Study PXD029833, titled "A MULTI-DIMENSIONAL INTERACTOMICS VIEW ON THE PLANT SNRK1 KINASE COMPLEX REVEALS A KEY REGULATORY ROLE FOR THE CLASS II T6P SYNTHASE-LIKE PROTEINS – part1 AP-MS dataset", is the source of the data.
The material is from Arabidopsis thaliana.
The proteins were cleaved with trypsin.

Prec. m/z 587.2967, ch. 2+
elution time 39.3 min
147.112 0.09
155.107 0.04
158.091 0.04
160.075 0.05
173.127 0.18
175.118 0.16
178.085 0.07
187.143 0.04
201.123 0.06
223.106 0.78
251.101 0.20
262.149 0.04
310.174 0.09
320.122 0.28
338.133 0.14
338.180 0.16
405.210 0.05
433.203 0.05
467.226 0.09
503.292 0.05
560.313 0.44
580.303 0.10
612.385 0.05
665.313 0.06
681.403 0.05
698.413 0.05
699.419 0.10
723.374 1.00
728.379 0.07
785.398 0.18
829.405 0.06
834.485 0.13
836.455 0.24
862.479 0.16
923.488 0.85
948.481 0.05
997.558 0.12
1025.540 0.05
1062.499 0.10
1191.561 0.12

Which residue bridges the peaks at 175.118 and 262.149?
That is a gap of 87.031, so it matches serine (S) (residue mass 87.032).

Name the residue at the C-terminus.
Arginine (R)

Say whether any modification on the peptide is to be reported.
No modification to report.

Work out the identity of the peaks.
ion	m/z
y(1)	175.118
y(2)	262.149
y(4)	503.292
y(5)	560.313
y(6)	723.374
y(7)	836.455
y(8)	923.488
b(2)	251.101
b(3)	338.133
y(1)-NH3	158.091
b(3)-H2O	320.122
b(4)-H2O	433.203
a(2)	223.106
int. SI-CO	173.127
int. SI	201.123

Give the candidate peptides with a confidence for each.
SYSIYGQLSR, 0.99

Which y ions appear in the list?
y1, y2, y4, y5, y6, y7 and y8.

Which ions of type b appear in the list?
b2 and b3.